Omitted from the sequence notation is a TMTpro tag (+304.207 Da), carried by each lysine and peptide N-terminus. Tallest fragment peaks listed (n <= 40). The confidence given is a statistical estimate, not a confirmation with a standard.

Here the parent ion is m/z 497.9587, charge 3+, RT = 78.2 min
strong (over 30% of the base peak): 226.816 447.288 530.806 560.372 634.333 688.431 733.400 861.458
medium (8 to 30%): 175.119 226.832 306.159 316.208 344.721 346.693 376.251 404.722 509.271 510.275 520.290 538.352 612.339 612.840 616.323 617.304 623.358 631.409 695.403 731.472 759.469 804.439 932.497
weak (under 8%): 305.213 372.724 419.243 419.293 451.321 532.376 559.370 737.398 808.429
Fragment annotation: y1 at 175.119, tag ion at 305.213, y2 at 306.159, b1 at 376.251, y3 at 419.243, a2 at 419.293, b2 at 447.288, y4 at 520.290, a3 at 532.376, b3 at 560.372, y5-H2O at 616.323, y5-NH3 at 617.304, b4 at 631.409, y5 at 634.333, b5 at 688.431, a6 at 731.472, y6 at 733.400, b6 at 759.469, y7 at 804.439, y8 at 861.458, y9 at 932.497
Putative IDs:
#1 AALAGAVNTLMR | 99%
Mods: only the fixed ones | Molecular formula: C58[13C]7H115N17[15N]2O18S | Calculated mass: 1490.8564 Da | Precursor error: -1.4 ppm | Explained intensity: 67% | Bond coverage: 11 of 11 | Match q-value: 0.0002 | Measured neutral mass: 1490.854 Da | Stretches of unproven order: none

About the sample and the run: The protease here was trypsin. The measurements were made on Orbitrap Fusion Lumos.